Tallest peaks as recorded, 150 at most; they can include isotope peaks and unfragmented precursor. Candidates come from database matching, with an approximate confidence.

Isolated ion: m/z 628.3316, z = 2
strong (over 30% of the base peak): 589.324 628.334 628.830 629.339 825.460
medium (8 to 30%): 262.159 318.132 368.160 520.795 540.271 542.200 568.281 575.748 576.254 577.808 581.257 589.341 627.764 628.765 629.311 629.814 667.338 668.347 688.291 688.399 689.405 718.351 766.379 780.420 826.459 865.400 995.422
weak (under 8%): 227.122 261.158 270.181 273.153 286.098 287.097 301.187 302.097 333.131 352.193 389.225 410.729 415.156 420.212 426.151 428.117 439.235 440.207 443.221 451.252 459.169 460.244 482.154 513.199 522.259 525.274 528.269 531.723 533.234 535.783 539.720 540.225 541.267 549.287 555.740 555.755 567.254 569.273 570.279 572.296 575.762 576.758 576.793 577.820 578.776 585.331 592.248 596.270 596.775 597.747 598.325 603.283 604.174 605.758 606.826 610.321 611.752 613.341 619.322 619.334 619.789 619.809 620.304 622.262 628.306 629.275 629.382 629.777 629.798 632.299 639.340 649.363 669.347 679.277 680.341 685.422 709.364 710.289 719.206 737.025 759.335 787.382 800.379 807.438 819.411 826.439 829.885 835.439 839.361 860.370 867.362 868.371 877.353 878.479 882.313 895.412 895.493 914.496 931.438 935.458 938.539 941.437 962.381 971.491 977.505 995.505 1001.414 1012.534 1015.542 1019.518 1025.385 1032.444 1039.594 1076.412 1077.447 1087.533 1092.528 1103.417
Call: TDTLHVIGGTNK (99%)
Calculated mass: 1254.6568 Da; Precursor mass error: -6.5 ppm; Bond coverage: 8 of 11; Observed mass: 1254.649 Da
Explained peaks: 628.334 -> precursor^2+; 628.830 -> precursor^2+ M+1; 825.460 -> y8; 589.324 -> y6; 688.399 -> y7; 667.338 -> b6; 318.132 -> b3; 826.459 -> y8 M+1; 780.420 -> b7; 689.405 -> y7 M+1; 568.281 -> b5; 668.347 -> b6 M+1; 577.808 -> y11^2+; 270.181 -> internal VIG; 669.347 -> b6 M+2; 995.505 -> b10; 807.438 -> y8-H2O; 619.809 -> precursor-NH3^2+; 977.505 -> b10-H2O; 1092.528 -> b11-NH3; 938.539 -> y9; 572.296 -> y6-NH3; 261.158 -> y2; 639.340 -> a6; 619.334 -> precursor-H2O^2+; 1039.594 -> y10

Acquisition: Organism(s): Homo sapiens. Proteins were proteolysed with trypsin. Acquisition was done on autoflex.